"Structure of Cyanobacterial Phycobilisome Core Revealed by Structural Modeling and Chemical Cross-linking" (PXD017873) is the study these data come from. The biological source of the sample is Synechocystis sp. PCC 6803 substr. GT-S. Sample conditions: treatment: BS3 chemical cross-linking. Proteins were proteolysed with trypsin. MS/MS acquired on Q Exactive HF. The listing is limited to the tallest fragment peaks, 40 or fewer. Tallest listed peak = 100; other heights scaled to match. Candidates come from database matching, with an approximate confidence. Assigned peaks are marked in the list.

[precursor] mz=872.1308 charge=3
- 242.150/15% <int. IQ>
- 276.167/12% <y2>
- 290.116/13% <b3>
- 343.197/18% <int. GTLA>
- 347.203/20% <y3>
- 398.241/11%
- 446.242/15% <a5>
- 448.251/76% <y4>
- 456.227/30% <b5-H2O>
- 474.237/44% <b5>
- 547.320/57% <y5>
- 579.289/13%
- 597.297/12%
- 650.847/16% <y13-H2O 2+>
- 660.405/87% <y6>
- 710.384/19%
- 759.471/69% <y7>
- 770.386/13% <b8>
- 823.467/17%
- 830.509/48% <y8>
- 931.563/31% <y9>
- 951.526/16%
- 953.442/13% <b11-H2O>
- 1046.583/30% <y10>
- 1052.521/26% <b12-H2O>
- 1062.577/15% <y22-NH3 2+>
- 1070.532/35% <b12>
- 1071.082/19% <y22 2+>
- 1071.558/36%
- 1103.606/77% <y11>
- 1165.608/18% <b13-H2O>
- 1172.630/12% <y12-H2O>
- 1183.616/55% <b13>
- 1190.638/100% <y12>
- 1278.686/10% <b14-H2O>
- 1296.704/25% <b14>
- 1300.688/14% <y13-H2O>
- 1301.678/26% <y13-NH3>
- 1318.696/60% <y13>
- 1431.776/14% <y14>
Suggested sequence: MGTLAPQAGGSVLIQSGDTAVLVTATR
Conf.: high
PTMs: none
Chemical formula: C111H192N32O38S
Share of listed intensity explained: 90%
Bond coverage: 17 of 26
Protein: Polyribonucleotide nucleotidyltransferase (pnp, P72659)
Residues: 19-45
Taxon: Synechocystis sp.
Order not shown by the fragments: M1-T3, L4-A5, P6-A8, G9-V12, T26-R27